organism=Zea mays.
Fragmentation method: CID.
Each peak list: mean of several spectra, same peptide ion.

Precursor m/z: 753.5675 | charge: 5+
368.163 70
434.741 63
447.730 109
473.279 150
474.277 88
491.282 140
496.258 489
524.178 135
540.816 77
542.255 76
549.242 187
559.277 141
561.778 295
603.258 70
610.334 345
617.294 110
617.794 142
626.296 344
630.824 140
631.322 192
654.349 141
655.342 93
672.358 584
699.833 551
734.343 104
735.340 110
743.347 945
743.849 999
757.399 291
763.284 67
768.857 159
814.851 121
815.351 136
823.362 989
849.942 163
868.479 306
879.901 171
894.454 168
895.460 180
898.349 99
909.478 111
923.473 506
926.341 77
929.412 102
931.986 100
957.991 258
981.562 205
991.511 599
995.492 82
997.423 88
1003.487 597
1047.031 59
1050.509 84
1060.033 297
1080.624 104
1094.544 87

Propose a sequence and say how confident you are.
TTNNKLPVLVYFHGGGFC(cam)IC(cam)SFEMPHFHAGGLR
Match probability: 99%

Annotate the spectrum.
434.741 b8²⁺
447.730 y8²⁺
473.279 y5
474.277 y5 isotope
491.282 b9²⁺
496.258 y9²⁺
524.178 int(C(cam)SFE)
540.816 b10²⁺
542.255 b5-NH3
549.242 y14³⁺
559.277 b5
561.778 y10²⁺
610.334 y6
617.294 y11-H2O²⁺
617.794 y11-H2O²⁺ isotope
626.296 y11²⁺
654.349 b6-H2O
655.342 b6-H2O isotope
672.358 b6
699.833 y12²⁺
734.343 y13-H2O²⁺
743.347 y13²⁺
743.849 y13²⁺ isotope
757.399 y7
814.851 y14-NH3²⁺
815.351 y14-NH3²⁺ isotope
823.362 y14²⁺
849.942 b16²⁺
868.479 b8
879.901 y15²⁺
894.454 y8
895.460 y8 isotope
923.473 b17²⁺
981.562 b9
991.511 y9
1003.487 b18²⁺
1060.033 b19²⁺
1080.624 b10

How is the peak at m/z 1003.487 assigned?
Assignment for m/z 1003.487: b18²⁺, i.e. the first 18 residues (TTNNKLPVLVYFHGGGFC), charge 2+.

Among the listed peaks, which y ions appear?
y5, y6, y7, y8, y9, y10, y11, y12, y13, y14 and y15.

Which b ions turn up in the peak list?
b5, b6, b8, b9, b10, b16, b17, b18 and b19.